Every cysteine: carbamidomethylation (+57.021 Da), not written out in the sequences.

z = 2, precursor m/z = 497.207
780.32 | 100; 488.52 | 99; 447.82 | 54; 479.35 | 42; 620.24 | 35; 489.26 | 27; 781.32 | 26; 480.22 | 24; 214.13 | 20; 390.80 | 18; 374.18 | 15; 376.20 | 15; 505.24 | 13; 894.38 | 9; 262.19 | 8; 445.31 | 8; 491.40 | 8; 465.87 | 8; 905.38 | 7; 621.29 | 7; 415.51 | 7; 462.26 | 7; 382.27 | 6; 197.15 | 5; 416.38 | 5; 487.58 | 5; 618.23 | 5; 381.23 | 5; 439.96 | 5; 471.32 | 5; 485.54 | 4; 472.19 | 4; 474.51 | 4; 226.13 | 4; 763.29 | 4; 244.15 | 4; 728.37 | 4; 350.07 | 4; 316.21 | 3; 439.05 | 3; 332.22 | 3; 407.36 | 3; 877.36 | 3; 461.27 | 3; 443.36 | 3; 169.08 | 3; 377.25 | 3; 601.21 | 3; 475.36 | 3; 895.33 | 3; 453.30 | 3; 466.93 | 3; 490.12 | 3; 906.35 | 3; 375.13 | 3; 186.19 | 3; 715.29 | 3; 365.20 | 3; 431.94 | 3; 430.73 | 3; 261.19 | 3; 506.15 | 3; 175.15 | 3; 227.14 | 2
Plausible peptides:
- VNCDENSR - 99%
Intensity explained: 69%
Bond coverage: 7 of 7
Termini: one end was not made by the enzyme
Order taken from the database: none
Assigned peaks: y1 = 175.15; a2 = 186.19; b2-NH3 = 197.15; b2 = 214.13; y2 = 262.19; b3 = 374.18; b3+i = 375.13; y3 = 376.20; y3+i = 377.25; y6²⁺ = 390.80; y7²⁺ = 447.82; p-H2O²⁺ = 488.52; b4 = 489.26; b4+i = 490.12; y4 = 505.24; y4+i = 506.15; b5-NH3 = 601.21; b5 = 618.23; y5 = 620.24; y5+i = 621.29; b6-NH3 = 715.29; y6-NH3 = 763.29; y6 = 780.32; y6+i = 781.32; y7-NH3 = 877.36; y7 = 894.38; y7+i = 895.33

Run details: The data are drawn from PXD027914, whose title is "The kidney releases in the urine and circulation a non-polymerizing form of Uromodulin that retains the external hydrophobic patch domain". The material is from Homo sapiens. The protease used was chymotrypsin. The technique used to fragment the peptides was CID. The fragment scans are low resolution (about ±0.5 m/z).